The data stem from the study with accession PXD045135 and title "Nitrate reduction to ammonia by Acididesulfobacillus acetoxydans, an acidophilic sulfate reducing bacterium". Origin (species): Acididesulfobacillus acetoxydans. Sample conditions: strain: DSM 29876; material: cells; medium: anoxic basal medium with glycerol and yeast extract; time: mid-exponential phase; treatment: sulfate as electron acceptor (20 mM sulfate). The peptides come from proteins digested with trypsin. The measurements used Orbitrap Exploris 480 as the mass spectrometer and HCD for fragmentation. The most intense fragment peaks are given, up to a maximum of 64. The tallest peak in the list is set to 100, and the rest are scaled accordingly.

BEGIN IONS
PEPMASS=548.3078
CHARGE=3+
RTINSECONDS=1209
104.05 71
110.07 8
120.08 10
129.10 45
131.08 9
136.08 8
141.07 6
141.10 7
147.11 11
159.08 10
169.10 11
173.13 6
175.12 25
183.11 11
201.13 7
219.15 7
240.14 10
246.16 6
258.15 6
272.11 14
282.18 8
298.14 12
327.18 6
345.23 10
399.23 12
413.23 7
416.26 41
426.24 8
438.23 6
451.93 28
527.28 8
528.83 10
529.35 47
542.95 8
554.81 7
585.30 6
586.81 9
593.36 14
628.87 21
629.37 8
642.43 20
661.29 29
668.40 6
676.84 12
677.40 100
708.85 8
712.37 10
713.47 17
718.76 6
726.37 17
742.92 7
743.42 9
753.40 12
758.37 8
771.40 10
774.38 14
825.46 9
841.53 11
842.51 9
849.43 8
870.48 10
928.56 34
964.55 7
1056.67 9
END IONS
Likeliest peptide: GTMPAEKSQALIAAVR
Reliability: firm
Runners-up: none close
Formula: C70H123N21O22S
Calculated mass: 1641.8872 Da
Error: +8.7 ppm
Share of listed intensity explained: 61%
Backbone bonds with an ion: 13 of 15
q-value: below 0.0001
Protein: Glutamine--fructose-6-phosphate aminotransferase [isomerizing] (glmS, A0A8S0VW29)
Location: 423-438
Observed mass: 1641.902 Da
Assignments: {"175.12": "y1", "345.23": "y3", "416.26": "y4", "529.35": "y5", "642.43": "y6", "713.47": "y7", "841.53": "y8", "928.56": "y9", "1056.67": "y10", "528.83": "y10 2+", "593.36": "y11 2+", "628.87": "y12 2+", "677.40": "y13 2+", "451.93": "y13 3+", "742.92": "y14 2+", "159.08": "b2", "668.40": "y13-H2O 2+", "141.07": "b2-H2O", "272.11": "b3-H2O", "131.08": "a2", "141.10": "internal-PA-CO", "169.10": "internal-PA", "240.14": "internal-EK-H2O", "258.15": "internal-EK", "298.14": "internal-PAE", "426.24": "internal-PAEK", "104.05": "Imm-M", "743.42": "y14 2+ isotope"}